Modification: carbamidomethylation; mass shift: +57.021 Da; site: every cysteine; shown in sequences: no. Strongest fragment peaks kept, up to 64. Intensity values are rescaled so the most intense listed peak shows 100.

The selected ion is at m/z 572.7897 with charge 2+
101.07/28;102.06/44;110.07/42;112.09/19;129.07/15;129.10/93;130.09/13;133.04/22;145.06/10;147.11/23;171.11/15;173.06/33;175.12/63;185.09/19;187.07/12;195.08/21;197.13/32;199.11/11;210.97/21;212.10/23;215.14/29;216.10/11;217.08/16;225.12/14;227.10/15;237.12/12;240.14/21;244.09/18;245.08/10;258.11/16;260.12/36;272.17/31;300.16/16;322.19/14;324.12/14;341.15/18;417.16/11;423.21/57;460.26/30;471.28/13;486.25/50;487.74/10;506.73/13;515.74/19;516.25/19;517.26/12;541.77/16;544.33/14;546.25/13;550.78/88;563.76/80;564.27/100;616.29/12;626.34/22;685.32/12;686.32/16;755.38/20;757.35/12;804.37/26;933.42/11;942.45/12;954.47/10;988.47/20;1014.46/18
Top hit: LGEAAQDRER (prob. 98%)
PTMs: none; Formula: C45H77N17O18; Theoretical neutral mass: 1143.5632 Da; Intensity explained: 24%; Bonds covered: 5 of 9; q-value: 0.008
Assigned peaks: 101.07 = imm. Q | 102.06 = imm. E | 112.09 = imm. R-NH3 | 171.11 = b2 | 175.12 = y1 | 258.11 = GEA internal | 300.16 = b3 | 423.21 = y7²⁺ | 460.26 = y3 | 487.74 = y8²⁺ | 516.25 = y9²⁺ | 685.32 = b7 | 686.32 = y5-NH3 | 757.35 = y6-NH3 | 1014.46 = y9-NH3

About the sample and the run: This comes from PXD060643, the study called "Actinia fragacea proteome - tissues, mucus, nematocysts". Species sampled: Actinia fragacea. Experimental condition: extract: SDT buffer protein extract, trypsin digest. Proteolysis was carried out with trypsin. Precursors were fragmented using HCD; instrument: Q Exactive HF.